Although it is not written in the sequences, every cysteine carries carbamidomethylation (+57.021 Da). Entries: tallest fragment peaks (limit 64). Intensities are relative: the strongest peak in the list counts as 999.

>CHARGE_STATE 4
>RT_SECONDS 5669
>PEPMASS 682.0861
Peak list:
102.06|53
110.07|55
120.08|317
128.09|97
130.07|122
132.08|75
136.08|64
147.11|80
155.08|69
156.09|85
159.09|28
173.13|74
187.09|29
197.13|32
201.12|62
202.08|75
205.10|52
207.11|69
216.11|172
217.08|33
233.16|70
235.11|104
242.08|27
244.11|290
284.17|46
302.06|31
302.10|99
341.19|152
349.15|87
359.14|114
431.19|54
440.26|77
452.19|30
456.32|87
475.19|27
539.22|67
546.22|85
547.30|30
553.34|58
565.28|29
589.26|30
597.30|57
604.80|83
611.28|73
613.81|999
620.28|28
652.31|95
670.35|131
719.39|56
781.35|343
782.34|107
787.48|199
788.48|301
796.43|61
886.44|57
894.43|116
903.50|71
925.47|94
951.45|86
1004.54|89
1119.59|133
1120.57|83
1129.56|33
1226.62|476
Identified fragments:
y1: 147.11
y2: 284.17
y3: 341.19
y4: 440.26
y5: 553.34
y7: 796.43
y8: 925.47
y10: 1129.56
y10++: 565.28
y11: 1226.62
y11++: 613.81
y12++: 670.35
b4: 452.19
b5: 539.22
b6: 652.31
b7: 781.35
b8: 894.43
b9: 951.45
b12++: 620.28
y11-H2O++: 604.80
b12-H2O++: 611.28
int(PG): 155.08
int(SL-CO): 173.13
int(SL): 201.12
int(SN): 202.08
int(GF): 205.10
int(SF-CO): 207.11
int(SF): 235.11
int(NSF): 349.15
int(PGFE): 431.19
int(PGFED): 546.22
Imm-E: 102.06
Imm-H: 110.07
Imm-F: 120.08
Top candidate: AENHSLELGSNSFIPGFEDQLVGHK
Certainty: 99%
Next best: none
Modified residues: none | Precursor mass error: +0.3 ppm | Share of listed intensity explained: 62% | Cleavages seen: 17 of 24 | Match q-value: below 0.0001 | Protein match: Trigger factor (tig, A0A3S6QQN0) | Residues: 184-208 | Species: Liquorilactobacillus hordei | Residues whose order the peaks leave open: A1-H4, S10-S12, G16-F17, D19-Q20

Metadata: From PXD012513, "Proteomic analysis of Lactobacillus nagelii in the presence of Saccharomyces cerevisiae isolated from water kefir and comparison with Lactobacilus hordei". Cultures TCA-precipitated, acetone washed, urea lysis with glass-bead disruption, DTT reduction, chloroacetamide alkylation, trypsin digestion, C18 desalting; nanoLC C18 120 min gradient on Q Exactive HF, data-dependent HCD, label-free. The sample: organism: Liquorilactobacillus hordei; strain: TMW 1.1822; material: whole culture cells; treatment: none (single culture); time: 10 hour; medium: water kefir medium. Proteolytic enzyme: trypsin. Instrument and fragmentation method: Q Exactive HF, HCD.